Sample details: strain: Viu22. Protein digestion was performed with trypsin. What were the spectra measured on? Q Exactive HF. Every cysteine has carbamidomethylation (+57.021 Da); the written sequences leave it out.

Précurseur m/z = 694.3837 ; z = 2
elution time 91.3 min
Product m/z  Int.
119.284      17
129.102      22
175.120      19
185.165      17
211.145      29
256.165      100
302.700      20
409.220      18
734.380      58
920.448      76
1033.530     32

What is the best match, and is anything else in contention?
VGVVIGEPLDFSR
Probability: 0.99

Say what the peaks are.
175.120 -> y1, 409.220 -> y3, 734.380 -> y6, 920.448 -> y8, 1033.530 -> y9, 256.165 -> b3, 129.102 -> a2, 211.145 -> int. PL